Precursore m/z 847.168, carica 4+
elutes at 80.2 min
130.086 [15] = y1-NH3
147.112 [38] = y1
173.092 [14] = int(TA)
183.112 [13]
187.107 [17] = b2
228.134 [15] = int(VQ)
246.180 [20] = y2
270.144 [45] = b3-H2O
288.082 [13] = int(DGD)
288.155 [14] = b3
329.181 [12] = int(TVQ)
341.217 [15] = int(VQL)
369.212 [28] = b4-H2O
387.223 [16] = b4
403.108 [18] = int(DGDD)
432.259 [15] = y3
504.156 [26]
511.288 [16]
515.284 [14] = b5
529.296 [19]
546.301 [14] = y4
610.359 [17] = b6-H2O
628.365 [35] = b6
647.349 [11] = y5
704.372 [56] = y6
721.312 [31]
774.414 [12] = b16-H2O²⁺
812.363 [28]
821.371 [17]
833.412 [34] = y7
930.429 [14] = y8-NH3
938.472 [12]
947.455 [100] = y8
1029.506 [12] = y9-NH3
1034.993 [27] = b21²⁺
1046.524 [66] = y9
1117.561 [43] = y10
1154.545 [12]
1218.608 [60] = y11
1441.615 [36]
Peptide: VSTVQLPGARPDASSVTDGDDVTAVNEGTNWVK, 99%
Modifications: none; Molecular formula: C143H229N41O54; Bonds covered: 17 of 32; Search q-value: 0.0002; Protein match: Aminopeptidase (AXG93_1193s1200, A0A176WNE6); Location: 554-586; Species: Marchantia polymorpha; Neutral mass: 3384.643 Da; Stretches of unproven order: V1-S2, P7-D21

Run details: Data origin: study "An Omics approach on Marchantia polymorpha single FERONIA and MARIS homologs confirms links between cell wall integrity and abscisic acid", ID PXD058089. Sample organism: Marchantia polymorpha. Recorded for this sample: run type: fraction series; material: thallus with rhizoids; pooled conditions: Tak-1, Tak-2, Mpfer-1, Mpmri-1; extract: strong cation exchange fractionation; fraction: SCX fraction 6. The proteins had been digested by trypsin. Run on Q Exactive Plus, fragmented with HCD.